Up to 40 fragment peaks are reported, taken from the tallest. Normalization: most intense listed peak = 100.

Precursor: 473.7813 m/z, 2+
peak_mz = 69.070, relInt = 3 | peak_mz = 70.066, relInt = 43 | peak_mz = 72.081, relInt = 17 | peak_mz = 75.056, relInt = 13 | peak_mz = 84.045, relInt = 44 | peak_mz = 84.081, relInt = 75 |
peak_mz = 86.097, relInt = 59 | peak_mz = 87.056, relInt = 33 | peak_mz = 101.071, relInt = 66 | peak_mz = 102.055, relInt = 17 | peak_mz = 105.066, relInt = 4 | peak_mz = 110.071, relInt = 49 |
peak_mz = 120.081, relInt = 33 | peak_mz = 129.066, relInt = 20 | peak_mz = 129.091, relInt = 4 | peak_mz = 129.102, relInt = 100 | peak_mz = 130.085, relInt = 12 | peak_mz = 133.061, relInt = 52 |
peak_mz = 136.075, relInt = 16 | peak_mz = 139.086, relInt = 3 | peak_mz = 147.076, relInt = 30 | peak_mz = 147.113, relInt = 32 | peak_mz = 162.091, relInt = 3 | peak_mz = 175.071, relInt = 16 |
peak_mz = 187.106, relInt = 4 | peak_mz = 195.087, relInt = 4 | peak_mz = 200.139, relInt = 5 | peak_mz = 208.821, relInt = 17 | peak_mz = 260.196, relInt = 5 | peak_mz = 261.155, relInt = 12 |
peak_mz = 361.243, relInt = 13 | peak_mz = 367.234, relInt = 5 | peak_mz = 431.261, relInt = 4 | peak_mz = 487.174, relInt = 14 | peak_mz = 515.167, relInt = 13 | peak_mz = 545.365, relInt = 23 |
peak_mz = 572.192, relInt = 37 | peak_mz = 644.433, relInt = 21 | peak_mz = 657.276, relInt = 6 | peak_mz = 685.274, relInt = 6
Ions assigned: 72.081 [Imm-V]; 84.045 [Imm-Q-NH3]; 84.081 [Imm-K-NH3]; 86.097 [Imm-L/I]; 101.071 [Imm-Q]; 129.102 [y_1-H2O]; 130.085 [y_1-NH3]; 147.076 [a_2]; 147.113 [y_1]; 175.071 [b_2]; 260.196 [y_2]; 361.243 [y_3]; 545.365 [y_5]; 644.433 [y_6]
Peptide matches:
  SSQVALTIK, 99%
Mods: none
Molecular formula: C41H75N11O14
Calculated mass: 945.5495 Da
Precursor mass error: -1.5 ppm
Intensity explained: 55%
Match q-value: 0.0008
Neutral mass: 945.548 Da
Stretches of unproven order: A5-L6

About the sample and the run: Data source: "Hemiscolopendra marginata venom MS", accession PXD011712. organism=Hemiscolopendra marginata. Whole venom (5 ug) trypsin-digested (ProteoExtract kit), spiked with three E. coli standard proteins; nanoLC (Acclaim PepMap C18, 60 min gradient) on Q Exactive HF, data-dependent top-20 HCD, label-free. Conditions of this sample: material: whole venom; treatment: spiked with E. coli protein standards. Proteins were subjected to digestion with trypsin.